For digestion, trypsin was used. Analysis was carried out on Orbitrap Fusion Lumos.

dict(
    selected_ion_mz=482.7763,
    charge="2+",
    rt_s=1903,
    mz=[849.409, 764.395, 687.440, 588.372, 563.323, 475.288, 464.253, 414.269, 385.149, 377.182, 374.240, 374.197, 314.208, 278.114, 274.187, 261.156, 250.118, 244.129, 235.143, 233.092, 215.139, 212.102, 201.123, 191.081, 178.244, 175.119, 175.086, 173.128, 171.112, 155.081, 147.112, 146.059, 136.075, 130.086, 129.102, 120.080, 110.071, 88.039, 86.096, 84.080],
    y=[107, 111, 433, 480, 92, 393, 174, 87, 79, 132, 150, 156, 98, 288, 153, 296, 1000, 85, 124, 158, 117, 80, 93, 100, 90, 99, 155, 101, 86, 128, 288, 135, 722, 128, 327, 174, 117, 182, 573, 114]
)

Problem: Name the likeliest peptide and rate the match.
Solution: NYVITLNK (0.99)

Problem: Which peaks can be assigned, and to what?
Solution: y1 at 147.112 | y2 at 261.156 | y3 at 374.240 | y4 at 475.288 | y5 at 588.372 | y6 at 687.440 | b2 at 278.114 | b3 at 377.182 | y1-H2O at 129.102 | y1-NH3 at 130.086 | y2-NH3 at 244.129 | a2 at 250.118 | int(IT) at 215.139 | int(VIT) at 314.208 | Imm-K-NH3 at 84.080 | Imm-L/I at 86.096 | Imm-Y at 136.075

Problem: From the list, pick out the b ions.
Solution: b2 and b3.

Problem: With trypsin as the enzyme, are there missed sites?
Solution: No.

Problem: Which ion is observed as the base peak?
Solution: mz=250.118; ion=a2; description=the first 2 residues (NY), charge 1+, minus CO

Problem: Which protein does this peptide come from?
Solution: Multifunctional fusion protein (secD, A0A2G8I9Q0), residues 712 to 719; it is shared, with other genes numbering 1.